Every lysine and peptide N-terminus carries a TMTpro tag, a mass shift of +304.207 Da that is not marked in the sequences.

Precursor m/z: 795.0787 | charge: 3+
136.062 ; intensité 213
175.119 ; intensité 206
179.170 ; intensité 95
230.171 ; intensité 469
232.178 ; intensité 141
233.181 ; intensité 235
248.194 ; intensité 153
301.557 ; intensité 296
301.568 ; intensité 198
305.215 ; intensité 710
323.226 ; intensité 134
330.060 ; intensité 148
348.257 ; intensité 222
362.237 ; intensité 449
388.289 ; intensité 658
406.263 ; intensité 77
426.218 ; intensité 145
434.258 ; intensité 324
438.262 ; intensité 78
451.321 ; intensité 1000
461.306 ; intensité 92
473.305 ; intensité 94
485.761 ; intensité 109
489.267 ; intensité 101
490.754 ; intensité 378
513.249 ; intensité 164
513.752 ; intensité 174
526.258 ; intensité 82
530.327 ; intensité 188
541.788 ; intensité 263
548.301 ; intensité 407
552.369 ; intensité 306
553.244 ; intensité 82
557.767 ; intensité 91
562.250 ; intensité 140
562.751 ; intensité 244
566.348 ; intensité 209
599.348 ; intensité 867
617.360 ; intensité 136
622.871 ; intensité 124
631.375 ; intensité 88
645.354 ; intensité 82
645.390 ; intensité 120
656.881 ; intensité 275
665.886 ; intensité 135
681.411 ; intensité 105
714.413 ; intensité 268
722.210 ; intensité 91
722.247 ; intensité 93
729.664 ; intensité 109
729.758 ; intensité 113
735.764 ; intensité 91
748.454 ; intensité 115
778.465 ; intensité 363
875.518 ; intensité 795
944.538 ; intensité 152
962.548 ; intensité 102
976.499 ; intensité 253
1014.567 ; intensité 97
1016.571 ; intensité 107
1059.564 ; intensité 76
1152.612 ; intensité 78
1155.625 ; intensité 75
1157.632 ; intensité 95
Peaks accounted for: 451.321: y1, 599.348: b4-H3PO4, 875.518: y5, 305.215: intact tag, 362.237: b1, 778.465: y4, 552.369: y2, 530.327: b3, 513.752: y6-NH3(2+) 13C, 513.249: y6-NH3(2+), 944.538: y6-H3PO4, 645.390: internal-PKD, 681.411: y3, 438.262: y5(2+), 1059.564: y7-H3PO4
First choice: GPAS[+79.9663]PKDS[+79.9663]PPETK (confidence 99%)
Modifications: phosphorylation on S4 and phosphorylation on S8
Calculated monoisotopic mass: 2382.2055 Da
Precursor error: +3.7 ppm
Backbone bonds with an ion: 7 of 12

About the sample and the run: The sample derives from Mus musculus. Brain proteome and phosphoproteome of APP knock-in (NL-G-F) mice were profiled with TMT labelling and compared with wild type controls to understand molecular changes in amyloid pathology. Experimental condition: material: brain. The peptides come from proteins digested with trypsin. Fragmentation: HCD; instrument: Q Exactive HF.